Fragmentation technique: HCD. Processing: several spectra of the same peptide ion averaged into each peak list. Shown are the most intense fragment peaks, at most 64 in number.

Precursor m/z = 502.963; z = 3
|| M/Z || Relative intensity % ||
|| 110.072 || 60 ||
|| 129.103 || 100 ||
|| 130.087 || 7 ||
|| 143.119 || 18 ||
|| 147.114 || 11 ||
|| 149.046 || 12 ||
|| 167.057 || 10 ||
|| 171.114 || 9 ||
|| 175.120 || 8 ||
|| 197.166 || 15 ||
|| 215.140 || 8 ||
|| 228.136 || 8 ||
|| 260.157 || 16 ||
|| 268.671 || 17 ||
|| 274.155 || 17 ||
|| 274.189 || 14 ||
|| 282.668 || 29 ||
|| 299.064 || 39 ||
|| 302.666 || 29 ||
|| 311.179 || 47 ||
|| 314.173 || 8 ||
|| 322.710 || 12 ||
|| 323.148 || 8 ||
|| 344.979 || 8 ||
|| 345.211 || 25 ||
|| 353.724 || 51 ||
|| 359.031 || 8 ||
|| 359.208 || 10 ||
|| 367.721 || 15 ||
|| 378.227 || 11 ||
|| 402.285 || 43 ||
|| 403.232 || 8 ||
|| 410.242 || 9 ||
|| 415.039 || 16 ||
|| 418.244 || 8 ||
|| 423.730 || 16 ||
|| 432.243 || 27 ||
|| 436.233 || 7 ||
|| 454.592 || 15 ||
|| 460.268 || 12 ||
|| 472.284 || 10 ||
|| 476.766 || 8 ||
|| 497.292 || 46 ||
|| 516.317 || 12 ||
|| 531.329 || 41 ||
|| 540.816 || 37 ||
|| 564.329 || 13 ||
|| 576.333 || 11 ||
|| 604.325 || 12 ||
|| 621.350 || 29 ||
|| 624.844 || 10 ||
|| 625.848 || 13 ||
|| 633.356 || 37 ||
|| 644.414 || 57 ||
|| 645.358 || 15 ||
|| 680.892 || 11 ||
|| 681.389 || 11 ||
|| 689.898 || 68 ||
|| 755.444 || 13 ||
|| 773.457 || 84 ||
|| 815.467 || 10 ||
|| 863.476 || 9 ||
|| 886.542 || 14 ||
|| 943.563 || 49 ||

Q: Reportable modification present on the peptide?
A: No, none.

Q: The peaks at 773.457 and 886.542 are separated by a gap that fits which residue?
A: A residue mass of 113.084, that of leucine or isoleucine (L/I), matches the observed gap of 113.085.

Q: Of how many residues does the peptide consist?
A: Residue count: 13.

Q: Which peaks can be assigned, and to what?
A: y1-H2O at 129.103, y6 at 773.457, y12++ at 689.898, imm. H at 110.072, y5 at 644.414, y8 at 943.563, b6++ at 311.179, precursor-NH3+++ at 497.292, y3 at 402.285, y4 at 531.329, y9++ at 540.816, y11++ at 633.356, b6 at 621.350, b5++ at 282.668, b6-NH3++ at 302.666, b8++ at 432.243, internal-GI-CO at 143.119, b5-NH3++ at 274.155, b8-NH3++ at 423.730, b7++ at 367.721, y7 at 886.542, b5 at 564.329, y6-H2O at 755.444, y12+++ at 460.268, b6-NH3 at 604.325, y5++ at 322.710, y10++ at 576.333, y12-NH3++ at 681.389, y6-H2O++ at 378.227, y1 at 147.114, b12++ at 680.892, y8++ at 472.284, y11-NH3++ at 624.844, b7-NH3++ at 359.208, internal-GI at 171.114, b4-NH3 at 410.242, b8 at 863.476, internal-NAH at 323.148, internal-LN at 228.136, internal-LNAH at 436.233, y1-NH3 at 130.087

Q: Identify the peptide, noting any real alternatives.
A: {"KLNAHGIELEVRK": "almost certain, 99%"}